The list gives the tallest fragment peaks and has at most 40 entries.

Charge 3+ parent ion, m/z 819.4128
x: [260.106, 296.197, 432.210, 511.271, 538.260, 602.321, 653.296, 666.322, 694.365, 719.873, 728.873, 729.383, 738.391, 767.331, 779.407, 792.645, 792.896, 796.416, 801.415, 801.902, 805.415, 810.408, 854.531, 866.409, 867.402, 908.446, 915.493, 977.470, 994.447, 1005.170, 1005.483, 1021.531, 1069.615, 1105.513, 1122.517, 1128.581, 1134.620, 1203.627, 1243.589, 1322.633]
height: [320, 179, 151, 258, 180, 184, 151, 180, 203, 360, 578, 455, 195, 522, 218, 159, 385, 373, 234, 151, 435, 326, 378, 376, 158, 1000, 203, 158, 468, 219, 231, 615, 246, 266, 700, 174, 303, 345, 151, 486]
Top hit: HNIVSDIELISIQQVNDAYER
Confidence in the match: highly likely
PTMs: none; Chemical formula: C106H170N30O37; Calculated mass: 2455.2343 Da; Error: -7.2 ppm; Bonds covered: 11 of 20; Neutral mass: 2455.217 Da
Ion assignments:
511.271,b9(2+)
538.260,y4
602.321,b11-18(2+)
653.296,y5
666.322,b6
767.331,y6
779.407,b7
866.409,y7
908.446,b8
994.447,y8
1021.531,b9
1122.517,y9
1134.620,b10
1203.627,b11-18
1322.633,y11

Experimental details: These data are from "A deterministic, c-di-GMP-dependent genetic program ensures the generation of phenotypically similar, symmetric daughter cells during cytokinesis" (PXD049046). The sample comes from Myxococcus xanthus. Sample conditions: material: cells; treatment: biotin 100 µM and cephalexin 35 µg/ml; time: 4 h; medium: 1% CTT liquid medium; extract: streptavidin enrichment of biotinylated proteins, on-bead tryptic digest. The peptides come from proteins digested with trypsin. MS instrument: Orbitrap Exploris 480 | fragmentation: HCD.